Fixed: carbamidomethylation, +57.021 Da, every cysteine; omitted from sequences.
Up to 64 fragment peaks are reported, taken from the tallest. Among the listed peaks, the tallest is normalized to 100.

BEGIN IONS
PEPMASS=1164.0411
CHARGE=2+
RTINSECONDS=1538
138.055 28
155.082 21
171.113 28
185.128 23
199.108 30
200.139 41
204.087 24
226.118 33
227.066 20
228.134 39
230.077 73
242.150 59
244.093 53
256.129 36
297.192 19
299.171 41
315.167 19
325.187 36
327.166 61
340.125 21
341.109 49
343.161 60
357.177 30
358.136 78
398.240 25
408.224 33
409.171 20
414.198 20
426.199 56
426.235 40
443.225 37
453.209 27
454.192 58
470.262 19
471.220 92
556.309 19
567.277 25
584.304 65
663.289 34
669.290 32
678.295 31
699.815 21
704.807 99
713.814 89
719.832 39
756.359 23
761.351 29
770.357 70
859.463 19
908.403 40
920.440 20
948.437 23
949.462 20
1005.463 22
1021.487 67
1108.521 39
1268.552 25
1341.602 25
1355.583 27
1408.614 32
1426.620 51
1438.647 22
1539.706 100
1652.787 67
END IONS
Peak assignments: int. PG = 155.082; a2 = 171.113; int. AL = 185.128; b2 = 199.108; int. PGA = 226.118; a3 = 228.134; int. DN = 230.077; int. LQ = 242.150; int. QD = 244.093; b3 = 256.129; a4 = 299.171; int. PGAV = 325.187; b4 = 327.166; int. DNI = 343.161; int. LQD = 357.177; int. QDN = 358.136; a5 = 398.240; b5-H2O = 408.224; y4-H2O = 414.198; b5 = 426.235; int. LLQD = 470.262; int. LQDN = 471.220; b13-H2O++ = 669.290; b13++ = 678.295; b14-H2O++ = 704.807; b14++ = 713.814; b15-H2O++ = 761.351; b15++ = 770.357; b9 = 908.403; b18++ = 948.437; b19++ = 1005.463; b10 = 1021.487; b11 = 1108.521; b12 = 1268.552; b13 = 1355.583; b14-H2O = 1408.614; b14 = 1426.620; b15 = 1539.706; b16 = 1652.787
Candidates: {"TPGAVNACHLSCSALLQDNIAD": "very strong"}
Modified residues: only the fixed ones; Formula: C95H155N29O35S2; Monoisotopic mass: 2326.0682 Da; Precursor error: -0.2 ppm; Organism: Homo sapiens; Neutral mass: 2326.068 Da; Termini: one end was not made by the enzyme; Order not fixed by the main ion series: T1-P2, N6-H9, Q17-D18, I20-D22

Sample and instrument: Source organism: Homo sapiens. The digesting enzyme was trypsin. Instrument | Q Exactive HF.